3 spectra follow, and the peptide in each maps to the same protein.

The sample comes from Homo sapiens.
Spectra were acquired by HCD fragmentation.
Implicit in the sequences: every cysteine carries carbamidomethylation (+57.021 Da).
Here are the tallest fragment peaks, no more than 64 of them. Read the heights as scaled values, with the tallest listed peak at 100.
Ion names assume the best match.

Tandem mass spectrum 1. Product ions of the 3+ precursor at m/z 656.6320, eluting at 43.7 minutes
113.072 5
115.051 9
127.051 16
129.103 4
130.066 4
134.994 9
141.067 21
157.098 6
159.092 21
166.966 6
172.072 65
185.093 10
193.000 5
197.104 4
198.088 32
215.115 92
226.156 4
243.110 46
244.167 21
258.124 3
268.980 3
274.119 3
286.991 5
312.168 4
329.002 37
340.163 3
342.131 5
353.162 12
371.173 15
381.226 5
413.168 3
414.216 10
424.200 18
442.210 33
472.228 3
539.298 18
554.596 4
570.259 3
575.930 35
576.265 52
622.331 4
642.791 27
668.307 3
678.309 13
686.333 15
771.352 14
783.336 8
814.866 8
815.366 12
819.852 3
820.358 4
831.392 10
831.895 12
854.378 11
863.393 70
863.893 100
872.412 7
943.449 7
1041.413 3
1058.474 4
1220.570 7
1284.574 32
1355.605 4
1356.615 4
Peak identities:
m/z 244.167: y2 +PK
m/z 381.226: y3 +H
m/z 539.298: y5 +GT
m/z 686.333: y6 +M[+15.9949]
m/z 872.412: y7 +W
m/z 943.449: y8 +A
m/z 472.228: y8²⁺
m/z 1058.474: y9 +D
m/z 1284.574: y11 +PE
m/z 642.791: y11²⁺
m/z 1355.605: y12 +A
m/z 678.309: y12²⁺
m/z 771.352: y13²⁺ +W
m/z 814.866: y14²⁺ +S
m/z 863.393: y15²⁺ +P
m/z 115.051: b2 +GG
m/z 172.072: b3 +G
m/z 243.110: b4 +A
m/z 340.163: b5 +P
m/z 129.103: y1-H2O
m/z 226.156: y2-H2O
m/z 622.331: y6-CH4SO
m/z 1220.570: y11-CH4SO
m/z 831.392: y15-CH4SO²⁺
m/z 215.115: a4
m/z 312.168: a5
m/z 342.131: internal PED
m/z 353.162: internal PSW-H2O
m/z 371.173: internal PSW
m/z 413.168: internal APED
m/z 442.210: internal APSW
m/z 668.307: internal PSWAPE
m/z 159.092: imm. W
m/z 815.366: y14²⁺ isotope
m/z 831.895: y15-CH4SO²⁺ isotope
m/z 863.893: y15²⁺ isotope
m/z 1356.615: y12 isotope
Suggested sequence: GGGAPSWAPEDAWM[+15.9949]GTHPK (prob. 99%)

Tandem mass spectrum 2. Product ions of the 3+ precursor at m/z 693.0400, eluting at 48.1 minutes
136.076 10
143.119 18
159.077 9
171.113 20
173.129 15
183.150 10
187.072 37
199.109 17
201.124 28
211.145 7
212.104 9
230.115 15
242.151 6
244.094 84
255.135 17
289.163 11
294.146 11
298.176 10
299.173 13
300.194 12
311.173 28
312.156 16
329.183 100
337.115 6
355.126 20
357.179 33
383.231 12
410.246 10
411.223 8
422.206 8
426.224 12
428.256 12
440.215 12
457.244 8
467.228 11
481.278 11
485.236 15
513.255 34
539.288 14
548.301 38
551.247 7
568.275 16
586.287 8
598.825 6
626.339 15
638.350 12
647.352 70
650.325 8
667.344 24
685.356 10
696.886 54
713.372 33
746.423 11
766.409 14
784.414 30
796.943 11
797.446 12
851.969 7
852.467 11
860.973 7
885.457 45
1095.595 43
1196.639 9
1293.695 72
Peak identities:
m/z 289.163: y2 +NR
m/z 426.224: y3 +H
m/z 513.255: y4 +S
m/z 626.339: y5 +L
m/z 713.372: y6 +S
m/z 885.457: y8 +TA
m/z 1095.595: y10 +PI
m/z 548.301: y10²⁺
m/z 1196.639: y11 +T
m/z 598.825: y11²⁺
m/z 647.352: y12²⁺ +P
m/z 696.886: y13²⁺ +V
m/z 746.423: y14²⁺ +V
m/z 796.943: y15²⁺ +T
m/z 860.973: y16²⁺ +Q
m/z 187.072: b2 +GE
m/z 244.094: b3 +G
m/z 357.179: b4 +L
m/z 485.236: b5 +Q
m/z 586.287: b6 +T
m/z 685.356: b7 +V
m/z 638.350: y12-H2O²⁺
m/z 851.969: y16-H2O²⁺
m/z 852.467: y16-NH3²⁺
m/z 467.228: b5-H2O
m/z 568.275: b6-H2O
m/z 667.344: b7-H2O
m/z 766.409: b8-H2O
m/z 159.077: a2
m/z 329.183: a4
m/z 457.244: a5
m/z 143.119: internal GL-CO
m/z 171.113: internal GL
m/z 173.129: internal TV-CO
m/z 183.150: internal PI-CO
m/z 199.109: internal PT
m/z 201.124: internal TV
m/z 211.145: internal PI
m/z 212.104: internal QT-H2O
m/z 230.115: internal QT
m/z 242.151: internal LQ
m/z 298.176: internal VPT
m/z 299.173: internal GLQ
m/z 300.194: internal TVV
m/z 383.231: internal PITA
m/z 797.446: y15²⁺ isotope
Suggested sequence: GEGLQTVVPTPITASLSHNR (prob. 99%)

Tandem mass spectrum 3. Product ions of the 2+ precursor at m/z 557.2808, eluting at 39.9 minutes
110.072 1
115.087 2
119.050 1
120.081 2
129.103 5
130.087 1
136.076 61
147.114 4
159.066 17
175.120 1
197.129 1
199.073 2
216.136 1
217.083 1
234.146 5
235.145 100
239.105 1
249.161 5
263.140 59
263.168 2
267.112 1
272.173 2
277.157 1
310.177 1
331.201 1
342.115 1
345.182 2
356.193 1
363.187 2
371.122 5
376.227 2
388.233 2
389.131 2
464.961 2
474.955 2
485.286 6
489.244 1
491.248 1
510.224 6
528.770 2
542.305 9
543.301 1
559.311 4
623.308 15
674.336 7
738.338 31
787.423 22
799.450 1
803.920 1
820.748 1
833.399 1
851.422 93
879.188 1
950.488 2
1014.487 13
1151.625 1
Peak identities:
m/z 147.114: y1 +K
m/z 234.146: y2 +S
m/z 363.187: y3 +E
m/z 510.224: y4 +M[+15.9949]
m/z 623.308: y5 +L
m/z 738.338: y6 +D
m/z 851.422: y7 +L
m/z 1014.487: y8 +Y
m/z 263.140: b2 +VY
m/z 376.227: b3 +L
m/z 491.248: b4 +D
m/z 129.103: y1-H2O
m/z 130.087: y1-NH3
m/z 216.136: y2-H2O
m/z 345.182: y3-H2O
m/z 559.311: y5-CH4SO
m/z 674.336: y6-CH4SO
m/z 787.423: y7-CH4SO
m/z 950.488: y8-CH4SO
m/z 235.145: a2
m/z 199.073: internal ES-H2O
m/z 217.083: internal ES
m/z 249.161: internal YL-CO
m/z 277.157: internal YL
m/z 136.076: imm. Y
Suggested sequence: VYLDLM[+15.9949]ESK (prob. 99%)

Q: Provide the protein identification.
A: tRNA-splicing endonuclease subunit Sen15 (TSEN15, Q8WW01).

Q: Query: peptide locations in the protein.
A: GGGAPSWAPEDAWMGTHPK (27-45), VYLDLMESK (66-74), GEGLQTVVPTPITASLSHNR (99-118).

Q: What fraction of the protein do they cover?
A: That is 48 of 171 residues, so 28%.